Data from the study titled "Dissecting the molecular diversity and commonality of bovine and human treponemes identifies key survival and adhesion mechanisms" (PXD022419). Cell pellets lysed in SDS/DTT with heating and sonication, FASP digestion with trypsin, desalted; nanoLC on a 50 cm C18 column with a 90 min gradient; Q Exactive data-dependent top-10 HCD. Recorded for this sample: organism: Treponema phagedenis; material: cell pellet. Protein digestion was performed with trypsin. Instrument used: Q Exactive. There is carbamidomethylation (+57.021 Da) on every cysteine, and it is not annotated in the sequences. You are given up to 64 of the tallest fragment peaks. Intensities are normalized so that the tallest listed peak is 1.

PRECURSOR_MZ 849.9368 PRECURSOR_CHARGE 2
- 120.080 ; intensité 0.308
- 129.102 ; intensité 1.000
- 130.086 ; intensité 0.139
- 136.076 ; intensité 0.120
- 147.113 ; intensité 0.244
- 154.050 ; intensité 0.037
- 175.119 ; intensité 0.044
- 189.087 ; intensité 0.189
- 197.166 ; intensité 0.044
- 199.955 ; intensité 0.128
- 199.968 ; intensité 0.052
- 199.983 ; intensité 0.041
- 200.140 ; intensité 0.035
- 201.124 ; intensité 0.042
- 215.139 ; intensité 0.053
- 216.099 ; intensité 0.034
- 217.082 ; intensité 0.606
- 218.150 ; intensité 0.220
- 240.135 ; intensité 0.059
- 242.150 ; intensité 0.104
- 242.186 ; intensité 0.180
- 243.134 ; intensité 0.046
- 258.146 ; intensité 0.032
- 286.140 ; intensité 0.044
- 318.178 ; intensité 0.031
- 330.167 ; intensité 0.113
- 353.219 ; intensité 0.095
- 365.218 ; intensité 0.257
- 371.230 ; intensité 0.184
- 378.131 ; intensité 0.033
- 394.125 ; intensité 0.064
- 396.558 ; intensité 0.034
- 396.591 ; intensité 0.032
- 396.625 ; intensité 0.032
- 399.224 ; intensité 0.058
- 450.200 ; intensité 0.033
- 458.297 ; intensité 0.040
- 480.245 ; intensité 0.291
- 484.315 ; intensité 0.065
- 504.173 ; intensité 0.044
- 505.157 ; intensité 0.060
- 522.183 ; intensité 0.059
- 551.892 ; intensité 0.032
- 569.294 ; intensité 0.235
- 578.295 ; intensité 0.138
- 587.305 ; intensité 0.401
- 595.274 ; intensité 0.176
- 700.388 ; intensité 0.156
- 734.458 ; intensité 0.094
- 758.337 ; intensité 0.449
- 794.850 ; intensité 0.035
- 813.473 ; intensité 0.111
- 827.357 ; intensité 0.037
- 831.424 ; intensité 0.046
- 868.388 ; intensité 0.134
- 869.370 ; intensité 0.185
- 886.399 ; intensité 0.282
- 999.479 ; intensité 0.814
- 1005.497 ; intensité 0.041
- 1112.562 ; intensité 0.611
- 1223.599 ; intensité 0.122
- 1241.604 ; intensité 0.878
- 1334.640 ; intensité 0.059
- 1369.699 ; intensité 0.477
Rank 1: SEIKEIIQYDDFAK
Posterior probability: 99%
Not ruled out: none
PTMs: none | Chemical formula: C77H119N17O26 | Theoretical neutral mass: 1697.8512 Da | Precursor mass error: +4.6 ppm | Intensity explained: 89% | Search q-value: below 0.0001 | Residues whose order the peaks leave open: S1-E2
Explained peaks:
| m/z | ion |
|---|---|
| 129.102 | y1-H2O |
| 1241.604 | y10 |
| 999.479 | y8 |
| 1112.562 | y9 |
| 217.082 | b2 |
| 1369.699 | y11 |
| 758.337 | y6 |
| 587.305 | b5 |
| 120.080 | imm F |
| 480.245 | y4 |
| 886.399 | y7 |
| 365.218 | y3 |
| 147.113 | y1 |
| 569.294 | b5-H2O |
| 218.150 | y2 |
| 189.087 | a2 |
| 869.370 | y7-NH3 |
| 371.230 | int EIK |
| 242.186 | int IK |
| 595.274 | y5 |
| 700.388 | b6 |
| 130.086 | y1-NH3 |
| 868.388 | y7-H2O |
| 1223.599 | y10-H2O |
| 136.076 | imm Y |
| 330.167 | b3 |
| 813.473 | b7 |
| 242.150 | int IQ |
| 353.219 | int EIK-H2O |
| 484.315 | int IKEI |
| 394.125 | int YDD |
| 240.135 | int KE-H2O |
| 1334.640 | b11 |
| 522.183 | int QYDD |
| 215.139 | int EI-CO |
| 243.134 | int EI |
| 201.124 | y2-NH3 |
| 200.140 | y2-H2O |
| 378.131 | int DDF |
| 258.146 | int KE |